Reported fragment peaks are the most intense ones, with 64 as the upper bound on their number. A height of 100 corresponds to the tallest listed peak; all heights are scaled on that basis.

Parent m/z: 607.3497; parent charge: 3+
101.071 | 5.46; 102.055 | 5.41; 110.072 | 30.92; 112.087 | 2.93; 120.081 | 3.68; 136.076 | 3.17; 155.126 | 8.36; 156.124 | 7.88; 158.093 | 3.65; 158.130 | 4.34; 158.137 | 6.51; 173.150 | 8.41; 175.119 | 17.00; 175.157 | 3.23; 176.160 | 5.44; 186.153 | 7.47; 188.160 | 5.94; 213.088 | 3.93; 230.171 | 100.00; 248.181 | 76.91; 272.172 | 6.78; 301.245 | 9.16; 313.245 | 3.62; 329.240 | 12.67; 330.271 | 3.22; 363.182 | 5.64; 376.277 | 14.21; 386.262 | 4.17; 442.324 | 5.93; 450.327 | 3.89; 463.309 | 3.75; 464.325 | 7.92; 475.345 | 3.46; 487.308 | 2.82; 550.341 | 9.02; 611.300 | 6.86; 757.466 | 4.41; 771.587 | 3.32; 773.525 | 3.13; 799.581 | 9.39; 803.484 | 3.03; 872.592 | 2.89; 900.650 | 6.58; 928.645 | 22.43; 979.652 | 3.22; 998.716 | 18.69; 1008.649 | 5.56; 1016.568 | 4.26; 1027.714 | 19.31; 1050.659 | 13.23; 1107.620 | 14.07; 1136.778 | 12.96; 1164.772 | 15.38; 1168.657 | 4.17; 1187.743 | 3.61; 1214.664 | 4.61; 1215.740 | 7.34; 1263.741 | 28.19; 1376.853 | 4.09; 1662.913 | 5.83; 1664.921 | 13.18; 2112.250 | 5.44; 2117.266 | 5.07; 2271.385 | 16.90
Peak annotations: y1 +R at 175.119, y3 +GM at 363.182, b6 at 1215.740, y1-17 at 158.093, a1 at 330.271, a6 at 1187.743, imm(E) at 102.055, imm(R-17) at 112.087, cleaved tag at 230.171
Likeliest peptide: K[+229.1629]K[+229.1629]LEEELEGMR (prob. 35%) / [+229.1629]-KK[+229.1629]LEEELEGMR (prob. 10%) / other (prob. 55%)
Positional isomers that this scan does not fully resolve.
Neutral mass: 1819.027 Da

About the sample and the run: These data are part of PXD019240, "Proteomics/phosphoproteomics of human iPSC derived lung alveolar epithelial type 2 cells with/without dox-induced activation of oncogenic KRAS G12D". Taxon: Homo sapiens. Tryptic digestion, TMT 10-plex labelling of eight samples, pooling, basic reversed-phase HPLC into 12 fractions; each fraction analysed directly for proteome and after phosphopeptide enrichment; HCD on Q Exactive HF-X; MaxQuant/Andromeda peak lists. Recorded for this sample: strain: iPSC line with NKX2-1 GFP and SFTPC tdTomato reporters; material: iPSC-derived alveolar epithelial type 2 cells; genotype: doxycycline-inducible KRAS G12D in AAVS1; extract: whole proteome; tmt mix: doxycycline vs vehicle. The proteins underwent trypsin digestion. Acquired on Q Exactive HF-X. Note that fragments of known charge are reported as if singly charged.